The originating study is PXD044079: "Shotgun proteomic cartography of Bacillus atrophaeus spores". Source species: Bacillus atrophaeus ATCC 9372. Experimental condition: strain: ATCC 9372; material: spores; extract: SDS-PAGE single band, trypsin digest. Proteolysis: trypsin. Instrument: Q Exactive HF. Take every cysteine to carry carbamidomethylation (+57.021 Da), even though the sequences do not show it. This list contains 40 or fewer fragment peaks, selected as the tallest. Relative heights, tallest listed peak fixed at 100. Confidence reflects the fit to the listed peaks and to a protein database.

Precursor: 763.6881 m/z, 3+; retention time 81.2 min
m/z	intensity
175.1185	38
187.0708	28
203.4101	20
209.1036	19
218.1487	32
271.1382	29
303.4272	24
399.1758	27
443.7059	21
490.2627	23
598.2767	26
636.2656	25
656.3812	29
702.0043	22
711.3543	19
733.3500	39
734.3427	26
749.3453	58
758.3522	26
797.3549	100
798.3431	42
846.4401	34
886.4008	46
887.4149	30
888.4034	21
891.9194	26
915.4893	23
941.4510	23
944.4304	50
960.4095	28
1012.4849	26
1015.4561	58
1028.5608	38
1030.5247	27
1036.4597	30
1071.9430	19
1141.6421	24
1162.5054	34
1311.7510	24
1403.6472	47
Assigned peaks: 218.1487 y2 +AK | 636.2656 y5 +ECE | 749.3453 y6 +I | 886.4008 y7 +H | 443.7059 y7^2 | 187.0708 b2 +AD | 1162.5054 b11 | 1403.6472 b13 +LQ | 891.9194 b16^2 +HIE | 1036.4597 b18^2 +CE
Candidate: ADSQEAARDAFLQHIECEAK (90%)
Formula: C95H149N29O35S | Theoretical neutral mass: 2288.0492 Da | Precursor error: -2.9 ppm | Cleavages seen: 7 of 19 | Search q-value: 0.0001 | Protein match: DUF4097 domain-containing protein (BATR1942_15440, A0ABM5M1I2) | Position in protein: 139-158 | Species: Bacillus atrophaeus | Order not shown by the fragments: A1-D2, S3-F11, L12-Q13, C17-E18, A19-K20